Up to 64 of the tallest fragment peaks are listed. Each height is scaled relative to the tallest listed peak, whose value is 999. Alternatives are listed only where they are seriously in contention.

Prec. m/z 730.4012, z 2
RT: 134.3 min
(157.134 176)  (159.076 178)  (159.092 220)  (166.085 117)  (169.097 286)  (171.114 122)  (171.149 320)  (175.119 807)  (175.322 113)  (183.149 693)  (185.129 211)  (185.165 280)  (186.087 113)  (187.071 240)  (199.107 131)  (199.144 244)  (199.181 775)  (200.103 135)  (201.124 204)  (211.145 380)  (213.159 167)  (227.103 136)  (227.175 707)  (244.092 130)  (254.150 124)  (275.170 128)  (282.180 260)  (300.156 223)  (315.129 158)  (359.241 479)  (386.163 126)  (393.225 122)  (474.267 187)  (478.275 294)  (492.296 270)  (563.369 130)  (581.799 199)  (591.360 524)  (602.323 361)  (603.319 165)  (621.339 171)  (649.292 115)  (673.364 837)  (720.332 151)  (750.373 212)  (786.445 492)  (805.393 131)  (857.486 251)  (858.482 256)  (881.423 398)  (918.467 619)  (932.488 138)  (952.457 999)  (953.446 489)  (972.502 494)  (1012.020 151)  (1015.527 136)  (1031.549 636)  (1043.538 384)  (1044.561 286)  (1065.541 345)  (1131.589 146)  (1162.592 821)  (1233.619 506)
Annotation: {"166.085": "y1 +F", "492.296": "y4 +GLR", "621.339": "y5 +E", "750.373": "y6 +E", "881.423": "y7 +M", "952.457": "y8 +A", "1065.541": "y9 +I", "1162.592": "y10 +P", "581.799": "y10 2+", "1233.619": "y11 +A", "227.175": "b2 +LI", "603.319": "y5-H2O", "199.181": "a2", "282.180": "int. IAP", "300.156": "int. EGL"}
Top hit: LIAPIAMEEGLRF
Chance of being right: 99%
Molecular formula: C67H110N16O18S; Calculated mass: 1458.7905 Da; Intensity explained: 31%; Cleavages seen: 9 of 12; Cleavage: one end was not made by the enzyme

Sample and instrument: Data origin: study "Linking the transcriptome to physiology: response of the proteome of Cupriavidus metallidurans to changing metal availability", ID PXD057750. The sample was obtained from Cupriavidus metallidurans CH34. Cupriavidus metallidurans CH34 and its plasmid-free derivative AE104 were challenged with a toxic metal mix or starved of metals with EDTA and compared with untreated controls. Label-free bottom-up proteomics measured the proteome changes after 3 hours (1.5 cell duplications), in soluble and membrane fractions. The sample: medium: Tris-buffered mineral salt medium with sodium gluconate. Digestion of the proteins employed trypsin. Instrument = Orbitrap Exploris 480; fragmentation = HCD.